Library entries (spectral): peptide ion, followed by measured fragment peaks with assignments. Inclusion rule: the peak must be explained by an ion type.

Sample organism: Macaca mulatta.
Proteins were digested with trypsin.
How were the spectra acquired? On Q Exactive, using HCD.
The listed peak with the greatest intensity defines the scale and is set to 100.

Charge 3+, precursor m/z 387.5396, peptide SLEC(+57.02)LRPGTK
102.0554  7.6 (immonium E); 129.1024  62.2 (y1-H2O); 130.0862  15.5 (y1-NH3); 147.1126  17.3 (y1); 173.1285  100.0 (a2); 201.1233  10.0 (b2); 402.2357  14.4 (y4); 416.2273  6.3 (y7²⁺); 471.7447  29.1 (y8-H2O²⁺); 480.7495  17.3 (y8²⁺)
558.3339  6.7 (y5); 671.4173  9.2 (y6); 831.4473  5.0 (y7)
Confidence: 0.99

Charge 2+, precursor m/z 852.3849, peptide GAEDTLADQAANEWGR
232.1393  16.4 (y2); 661.3067  34.4 (y5); 732.3427  27.2 (y6); 803.3787  37.6 (y7); 931.4407  25.3 (y8); 1046.4641  57.0 (y9); 1117.4944  100.0 (y10); 1230.5848  34.0 (y11)
Confidence: 0.99

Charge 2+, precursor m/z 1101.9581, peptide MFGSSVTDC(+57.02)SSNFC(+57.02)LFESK
104.0527  23.4 (immonium M); 120.0814  19.0 (immonium F); 129.1024  20.2 (y1-H2O); 234.1442  100.0 (y2); 251.1212  24.8 (a2); 279.1158  47.9 (b2); 336.1374  24.1 (b3); 345.1763  22.5 (y3-H2O); 363.1878  60.5 (y3); 510.2552  51.5 (y4)
623.3425  15.8 (y5); 783.3745  45.0 (y6); 930.4394  18.4 (y7); 1378.5571  18.4 (y11); 1493.5865  26.1 (y12); 1594.6342  69.8 (y13)
Confidence: 0.99

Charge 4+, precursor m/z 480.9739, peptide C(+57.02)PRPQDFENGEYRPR
101.0716  51.4 (immonium Q); 102.0554  23.5 (immonium E); 120.0810  96.1 (immonium F); 133.0431  50.7 (a1); 136.0758  26.8 (immonium Y); 175.1190  23.9 (y1); 296.1710  65.2 (y4²⁺); 446.2240  59.1 (y7²⁺); 476.7237  31.3 (parent-NH3⁴⁺); 476.9702  20.1 (parent-NH3⁴⁺ M+1)
510.7460  34.9 (y8²⁺); 584.2789  50.1 (y9²⁺); 587.6200  100.0 (y14³⁺); 591.3329  22.3 (y4); 641.7901  23.5 (y10²⁺); 754.3353  20.6 (b6)
Confidence: 0.99